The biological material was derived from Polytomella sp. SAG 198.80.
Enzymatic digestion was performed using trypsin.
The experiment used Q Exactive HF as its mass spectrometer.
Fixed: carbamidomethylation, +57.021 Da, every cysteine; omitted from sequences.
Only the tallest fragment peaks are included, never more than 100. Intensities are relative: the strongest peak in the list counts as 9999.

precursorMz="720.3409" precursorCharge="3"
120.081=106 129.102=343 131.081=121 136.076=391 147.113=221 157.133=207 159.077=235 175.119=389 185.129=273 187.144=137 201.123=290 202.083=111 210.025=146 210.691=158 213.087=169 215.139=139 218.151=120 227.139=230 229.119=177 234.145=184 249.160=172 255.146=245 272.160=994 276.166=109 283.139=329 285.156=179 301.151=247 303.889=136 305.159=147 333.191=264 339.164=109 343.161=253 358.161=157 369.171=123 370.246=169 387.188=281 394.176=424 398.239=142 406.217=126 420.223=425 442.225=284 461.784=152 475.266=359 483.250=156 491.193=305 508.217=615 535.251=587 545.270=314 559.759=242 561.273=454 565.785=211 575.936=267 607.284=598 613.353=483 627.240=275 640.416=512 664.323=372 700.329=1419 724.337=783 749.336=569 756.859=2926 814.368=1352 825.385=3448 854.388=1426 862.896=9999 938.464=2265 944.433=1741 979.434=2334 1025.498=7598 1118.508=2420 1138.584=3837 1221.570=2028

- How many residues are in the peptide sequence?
  The peptide is 18 residues long.

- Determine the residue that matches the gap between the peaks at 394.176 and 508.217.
  The gap equals 114.041 and corresponds to asparagine (N), which has a residue mass of 114.043.

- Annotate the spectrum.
  862.896 → y14++
756.859 → y12++
944.433 → y15++
854.388 → y14-NH3++
700.329 → y11++
814.368 → y13++
272.160 → b3
508.217 → y4
607.284 → y5
561.273 → y9++
394.176 → y3
136.076 → imm. Y
129.102 → y1-H2O
491.193 → y4-NH3
159.077 → b2
147.113 → y1
234.145 → y2
131.081 → a2

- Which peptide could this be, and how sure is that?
  * SALYPDLYDRTEQVNCSK (almost certain)
Probable co-eluting peptide: GGSVISLTYNASNR (2+, m/z 719.87): y1 175.119, b3 202.083, b4 301.151, y6 724.337, y7 825.385, y8 938.464, y9 1025.498, y10 1138.584